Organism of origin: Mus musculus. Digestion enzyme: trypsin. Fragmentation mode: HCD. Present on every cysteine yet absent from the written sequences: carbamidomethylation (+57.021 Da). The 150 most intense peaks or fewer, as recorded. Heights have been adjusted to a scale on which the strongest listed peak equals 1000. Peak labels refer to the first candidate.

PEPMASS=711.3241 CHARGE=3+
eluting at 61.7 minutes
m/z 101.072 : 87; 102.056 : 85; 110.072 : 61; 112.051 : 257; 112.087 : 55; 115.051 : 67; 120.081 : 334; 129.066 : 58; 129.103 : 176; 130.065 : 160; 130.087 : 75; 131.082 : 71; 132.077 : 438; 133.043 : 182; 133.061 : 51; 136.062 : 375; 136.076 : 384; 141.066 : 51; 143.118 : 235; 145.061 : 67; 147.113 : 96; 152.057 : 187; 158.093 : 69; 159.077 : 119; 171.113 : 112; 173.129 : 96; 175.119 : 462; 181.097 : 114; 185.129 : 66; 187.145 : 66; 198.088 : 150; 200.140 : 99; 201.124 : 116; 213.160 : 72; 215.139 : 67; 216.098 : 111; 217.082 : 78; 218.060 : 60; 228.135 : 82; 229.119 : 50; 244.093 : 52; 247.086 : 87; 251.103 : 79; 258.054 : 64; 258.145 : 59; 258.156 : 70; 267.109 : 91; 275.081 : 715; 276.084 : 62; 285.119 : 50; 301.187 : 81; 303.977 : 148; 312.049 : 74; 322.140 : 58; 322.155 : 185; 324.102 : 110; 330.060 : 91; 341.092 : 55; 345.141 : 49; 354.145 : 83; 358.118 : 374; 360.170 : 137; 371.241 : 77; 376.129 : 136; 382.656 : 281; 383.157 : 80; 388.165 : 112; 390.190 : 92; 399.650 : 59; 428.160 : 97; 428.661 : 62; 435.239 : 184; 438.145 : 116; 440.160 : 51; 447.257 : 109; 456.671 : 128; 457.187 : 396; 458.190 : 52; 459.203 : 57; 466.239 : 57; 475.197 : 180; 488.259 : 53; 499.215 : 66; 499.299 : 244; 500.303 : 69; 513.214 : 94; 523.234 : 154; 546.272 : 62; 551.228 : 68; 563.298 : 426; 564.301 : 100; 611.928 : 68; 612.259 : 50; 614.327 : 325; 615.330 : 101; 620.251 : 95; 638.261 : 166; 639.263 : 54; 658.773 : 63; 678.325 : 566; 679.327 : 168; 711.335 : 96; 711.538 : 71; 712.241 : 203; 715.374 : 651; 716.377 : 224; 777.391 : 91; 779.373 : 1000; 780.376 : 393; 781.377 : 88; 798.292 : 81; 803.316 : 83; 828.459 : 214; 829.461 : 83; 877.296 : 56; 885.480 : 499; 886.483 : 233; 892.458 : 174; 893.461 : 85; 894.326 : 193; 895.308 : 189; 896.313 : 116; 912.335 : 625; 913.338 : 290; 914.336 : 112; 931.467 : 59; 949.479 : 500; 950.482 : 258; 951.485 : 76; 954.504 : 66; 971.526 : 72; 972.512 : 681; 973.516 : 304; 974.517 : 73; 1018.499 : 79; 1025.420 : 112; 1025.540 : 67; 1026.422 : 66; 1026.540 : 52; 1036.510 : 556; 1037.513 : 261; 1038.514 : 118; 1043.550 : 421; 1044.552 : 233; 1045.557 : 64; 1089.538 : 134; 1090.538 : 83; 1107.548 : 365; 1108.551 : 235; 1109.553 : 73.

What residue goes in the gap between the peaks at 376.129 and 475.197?
The residue matching the gap of 99.068 is valine (V), residue mass 99.068.

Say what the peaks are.
y1 175.119 | y2 322.155 | y3 435.239 | y4 563.298 | y5 678.325 | y6 779.373 | y6^2+ 390.190 | y7 892.458 | y8 949.479 | y9 1036.510 | y10 1107.548 | b2 275.081 | b3 376.129 | b4 475.197 | b5 638.261 | b6 798.292 | b8 912.335 | b9 1025.420 | y1-NH3 158.093 | y2-CH4SO 258.156 | y3-CH4SO 371.241 | y4-CH4SO 499.299 | y4-NH3 546.272 | y5-CH4SO 614.327 | y6-CH4SO 715.374 | y7-CH4SO 828.459 | y8-CH4SO 885.480 | y8-H2O 931.467 | y8-H2O^2+ 466.239 | y9-CH4SO 972.512 | y9-H2O 1018.499 | y10-CH4SO 1043.550 | y10-H2O 1089.538 | b2-NH3 258.054 | b3-H2O 358.118 | b4-H2O 457.187 | b5-H2O 620.251 | b8-H2O 894.326 | b8-NH3 895.308 | a2 247.086 | internal-GG 115.051 | internal-AS-CO 131.082 | internal-AS-H2O 141.066 | internal-GI-CO 143.118 | internal-SG 145.061 | internal-AS 159.077 | internal-GI 171.113 | internal-TV-CO 173.129 | internal-IA 185.129 | internal-LT-CO 187.145 | internal-ASG-H2O 198.088 | internal-TV 201.124 | internal-LT 215.139 | internal-ASG 216.098 | internal-TD 217.082 | internal-CG 218.060 | internal-GGI 228.135 | internal-DQ 244.093 | internal-SGL 258.145 | internal-YC 324.102 | internal-TDQ 345.141 | internal-CGGI 388.165 | internal-YCGG 438.145 | immonium Q 101.072 | immonium R-NH3 112.087 | immonium C(cam) 133.043 | immonium Y 136.076 | b2 M+1 276.084 | b4-H2O M+1 458.190 | y4-CH4SO M+1 500.303 | y4 M+1 564.301 | y5-CH4SO M+1 615.330 | b5 M+1 639.263 | y5 M+1 679.327 | y6-CH4SO M+1 716.377 | y6 M+1 780.376 | y6 M+2 781.377 | y7-CH4SO M+1 829.461 | y8-CH4SO M+1 886.483 | y7 M+1 893.461 | b8-NH3 M+1 896.313 | b8 M+1 913.338 | b8 M+2 914.336 | y8 M+1 950.482 | y8 M+2 951.485 | y9-CH4SO M+1 973.516 | y9-CH4SO M+2 974.517 | b9 M+1 1026.422 | y9 M+1 1037.513 | y9 M+2 1038.514 | y10-CH4SO M+1 1044.552 | y10-CH4SO M+2 1045.557 | y10-H2O M+1 1090.538 | y10 M+1 1108.551 | y10 M+2 1109.553

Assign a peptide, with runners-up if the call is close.
- NCTVYCGGIASGLTDQLM(ox)R (prob. 0.99)

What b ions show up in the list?
b2, b3, b4, b5, b6, b8 and b9.

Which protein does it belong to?
Nucleolysin TIAR (Tial1, P70318), residues 221 to 239.

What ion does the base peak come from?
m/z 779.373: y6, the last 6 residues (TDQLMR), charge 1+.

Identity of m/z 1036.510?
m/z 1036.510 is identified as y9, representing the last 9 residues (SGLTDQLMR), charge 1+.